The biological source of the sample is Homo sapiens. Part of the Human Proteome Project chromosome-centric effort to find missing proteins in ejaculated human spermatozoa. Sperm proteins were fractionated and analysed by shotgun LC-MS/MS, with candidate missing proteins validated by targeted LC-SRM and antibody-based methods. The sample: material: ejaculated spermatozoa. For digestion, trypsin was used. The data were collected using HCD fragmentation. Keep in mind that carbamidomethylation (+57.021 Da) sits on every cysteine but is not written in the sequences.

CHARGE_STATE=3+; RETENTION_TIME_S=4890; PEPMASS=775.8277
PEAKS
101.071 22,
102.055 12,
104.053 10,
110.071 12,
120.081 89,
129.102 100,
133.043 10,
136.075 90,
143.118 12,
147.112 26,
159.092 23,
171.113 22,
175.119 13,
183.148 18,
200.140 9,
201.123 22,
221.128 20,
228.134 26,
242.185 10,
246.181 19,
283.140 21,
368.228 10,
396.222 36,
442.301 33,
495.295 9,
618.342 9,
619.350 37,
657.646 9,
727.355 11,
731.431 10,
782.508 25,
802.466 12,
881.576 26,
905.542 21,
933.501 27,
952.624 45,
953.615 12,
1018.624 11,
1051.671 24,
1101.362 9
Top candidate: LPGQIVSPLLKQVAVILNPVVK
Match probability: 90%
Calculated mass: 2324.4559 Da
Precursor mass error: +2.3 ppm
Share of listed intensity explained: 45%
Bond coverage: 10 of 21
Taxon: Homo sapiens
Observed mass: 2324.461 Da
Order not shown by the fragments: L1-Q4, I5-L9, K11-Q12, I16-N18, P19-V20
Fragment ions:
ion	m/z
y1-H2O	129.102
y9	952.624
b4	396.222
y4	442.301
y1	147.112
y8	881.576
y7	782.508
y10	1051.671
imm(Q)	101.071
b9	905.542
PGQ internal	283.140
y2	246.181
a2	183.148
b10	1018.624
a4	368.228